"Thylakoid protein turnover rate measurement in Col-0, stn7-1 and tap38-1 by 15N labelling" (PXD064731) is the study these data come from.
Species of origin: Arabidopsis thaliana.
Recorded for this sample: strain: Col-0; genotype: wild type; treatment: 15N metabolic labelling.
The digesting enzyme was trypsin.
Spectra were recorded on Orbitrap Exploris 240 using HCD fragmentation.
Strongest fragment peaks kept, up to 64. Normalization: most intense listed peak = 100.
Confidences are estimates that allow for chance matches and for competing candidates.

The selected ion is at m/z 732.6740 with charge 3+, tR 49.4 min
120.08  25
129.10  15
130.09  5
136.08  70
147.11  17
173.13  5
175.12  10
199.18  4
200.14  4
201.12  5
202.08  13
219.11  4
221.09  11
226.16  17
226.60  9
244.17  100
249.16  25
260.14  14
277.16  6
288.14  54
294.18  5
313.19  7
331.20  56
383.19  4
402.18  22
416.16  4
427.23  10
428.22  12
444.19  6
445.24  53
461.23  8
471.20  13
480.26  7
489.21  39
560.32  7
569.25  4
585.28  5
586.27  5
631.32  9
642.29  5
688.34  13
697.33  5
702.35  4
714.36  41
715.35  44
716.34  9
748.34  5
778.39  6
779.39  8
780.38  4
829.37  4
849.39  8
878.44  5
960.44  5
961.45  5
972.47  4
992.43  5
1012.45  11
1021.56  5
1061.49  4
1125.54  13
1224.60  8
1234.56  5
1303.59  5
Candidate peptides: {"LYSGDC[Carbamidomethyl]YLVLYTYHSGER": "good"}
Formula: C99H142N24O31S | Monoisotopic mass: 2194.9994 Da | Intensity explained: 18% | Bonds covered: 8 of 17 | Observed mass: 2195.000 Da | Residues the ladder does not order: L1-Y2, S3-L8, H14-E17
Peaks accounted for:
  175.12 y1
  585.28 y5
  748.34 y6
  849.39 y7
  1012.45 y8
  1125.54 y9
  1224.60 y10
  960.44 y16++
  277.16 b2
  249.16 a2
  136.08 Y immonium